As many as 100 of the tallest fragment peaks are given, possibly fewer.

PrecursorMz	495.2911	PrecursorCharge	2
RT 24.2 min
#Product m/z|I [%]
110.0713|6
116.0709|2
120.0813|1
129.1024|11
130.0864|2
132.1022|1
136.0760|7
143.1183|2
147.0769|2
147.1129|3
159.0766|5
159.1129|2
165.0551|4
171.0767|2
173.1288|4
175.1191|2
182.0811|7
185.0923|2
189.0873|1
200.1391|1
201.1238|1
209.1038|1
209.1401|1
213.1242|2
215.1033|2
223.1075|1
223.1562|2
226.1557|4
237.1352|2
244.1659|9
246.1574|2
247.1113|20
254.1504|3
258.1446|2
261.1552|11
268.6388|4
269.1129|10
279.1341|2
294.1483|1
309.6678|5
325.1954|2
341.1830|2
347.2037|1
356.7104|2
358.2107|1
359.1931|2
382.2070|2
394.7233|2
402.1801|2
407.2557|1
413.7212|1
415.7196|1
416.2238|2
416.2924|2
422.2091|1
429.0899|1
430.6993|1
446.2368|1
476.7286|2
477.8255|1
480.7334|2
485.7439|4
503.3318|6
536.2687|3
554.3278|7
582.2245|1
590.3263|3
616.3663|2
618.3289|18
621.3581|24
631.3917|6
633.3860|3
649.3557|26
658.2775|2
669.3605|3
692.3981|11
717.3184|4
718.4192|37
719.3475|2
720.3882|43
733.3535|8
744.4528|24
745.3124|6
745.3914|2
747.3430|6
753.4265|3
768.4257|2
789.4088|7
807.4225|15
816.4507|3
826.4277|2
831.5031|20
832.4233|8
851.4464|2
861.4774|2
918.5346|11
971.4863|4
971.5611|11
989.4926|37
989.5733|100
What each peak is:
147.1129,y1+ +K
416.2924,y3+ +IR
503.3318,y4+ +S
631.3917,y5+ +Q
718.4192,y6+ +S
831.5031,y7+ +L
918.5346,y8+ +S
159.0766,b2+ +AS
359.1931,b4+ +LS
129.1024,y1-H2O+
130.0864,y1-NH3+
407.2557,y7-H2O++
254.1504,b3-H2O+
341.1830,b4-H2O+
669.3605,b7-H2O+
826.4277,b8-NH3+
413.7212,b8-NH3++
244.1659,a3+
989.5733,p+
Candidate peptides:
* ASLSQSIRK (confidence 0.99)
Modified residues: none
Precursor error: +1.1 ppm
Backbone bonds with an ion: 7 of 8
Protein: Inactive rhomboid protein 2 (RHBDF2, Q6PJF5)
Taxon: Homo sapiens
Looks chimeric with: HARGNLASY, charge 2, m/z 494.75; its peaks: y1+ 182.0811, b2+ 209.1038, y2+ 269.1129, b5+ 536.2687, b6+ 649.3557, b7+ 720.3882, b8+ 807.4225

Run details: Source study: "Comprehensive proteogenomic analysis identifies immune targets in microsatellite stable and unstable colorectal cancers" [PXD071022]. This sample is of Homo sapiens origin. Sample details: material: primary tumor tissue (colon); clinical group: colorectal adenocarcinoma; extract: HLA class I peptides (W6/32 immunoprecipitation). Peptides analyzed as is, no protease digest. The mass spectrometer was Orbitrap Ascend.